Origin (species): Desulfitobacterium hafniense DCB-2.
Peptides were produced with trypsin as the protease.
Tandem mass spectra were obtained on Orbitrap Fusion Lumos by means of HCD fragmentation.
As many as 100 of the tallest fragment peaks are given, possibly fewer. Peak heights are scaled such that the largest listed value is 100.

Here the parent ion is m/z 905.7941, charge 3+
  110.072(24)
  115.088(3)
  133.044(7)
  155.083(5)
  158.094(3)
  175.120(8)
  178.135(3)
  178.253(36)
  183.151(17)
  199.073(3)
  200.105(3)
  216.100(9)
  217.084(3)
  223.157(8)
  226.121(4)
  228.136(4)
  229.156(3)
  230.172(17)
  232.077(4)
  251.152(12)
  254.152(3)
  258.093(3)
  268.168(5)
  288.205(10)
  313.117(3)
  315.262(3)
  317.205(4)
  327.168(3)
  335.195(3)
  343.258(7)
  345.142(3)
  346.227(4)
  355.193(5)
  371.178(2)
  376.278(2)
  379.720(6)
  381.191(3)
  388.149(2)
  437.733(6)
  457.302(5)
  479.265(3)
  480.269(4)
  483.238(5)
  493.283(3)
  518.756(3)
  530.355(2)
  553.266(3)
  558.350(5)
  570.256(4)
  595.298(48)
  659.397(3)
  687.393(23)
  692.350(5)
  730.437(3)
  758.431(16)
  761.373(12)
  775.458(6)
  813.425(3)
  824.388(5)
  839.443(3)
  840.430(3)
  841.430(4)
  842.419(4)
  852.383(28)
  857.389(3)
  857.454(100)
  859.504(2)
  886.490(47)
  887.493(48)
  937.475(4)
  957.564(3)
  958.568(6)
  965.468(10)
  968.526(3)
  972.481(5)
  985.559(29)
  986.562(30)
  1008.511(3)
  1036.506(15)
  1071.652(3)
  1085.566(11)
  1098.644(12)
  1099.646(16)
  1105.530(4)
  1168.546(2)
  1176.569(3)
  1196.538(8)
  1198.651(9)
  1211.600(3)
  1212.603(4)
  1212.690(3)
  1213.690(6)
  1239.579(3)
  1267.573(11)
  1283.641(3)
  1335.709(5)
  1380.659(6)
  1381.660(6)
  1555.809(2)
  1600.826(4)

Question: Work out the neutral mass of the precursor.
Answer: Applying (m/z − 1.00728) × 3 yields 2714.360 Da.

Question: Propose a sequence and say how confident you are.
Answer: (+229.16)-SYDPC(+57.02)LAC(+57.02)AIHLIDPQTNEIR
Confidence in the match: confident

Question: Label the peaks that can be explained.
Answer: imm(H) = 110.07, imm(C(cam)) = 133.04, y1-NH3 = 158.09, y1 = 175.12, intact tag = 230.17, y2 = 288.21, b1 = 317.21, internal PQT = 327.17, internal TNE = 345.14, internal PC(+57.02)L = 371.18, internal HLID = 479.27, b2 = 480.27, internal PQTNE = 570.26, b3 = 595.30, b4 = 692.35, a5 = 824.39, y7-H2O = 839.44, y14++ = 840.43, b5 = 852.38, y7 = 857.45, a6 = 937.48, b6 = 965.47, y8 = 972.48, a7 = 1008.51, b7 = 1036.51, y9 = 1085.57, a8 = 1168.55, b8 = 1196.54, y10 = 1198.65, a9 = 1239.58, b9 = 1267.57, y11 = 1335.71, b10 = 1380.66, b10 M+1 = 1381.66

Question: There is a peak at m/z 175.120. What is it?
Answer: That peak, m/z 175.120, is y1: the last residue (R), charge 1+.

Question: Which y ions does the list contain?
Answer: y1, y2, y7, y8, y9, y10, y11 and y14.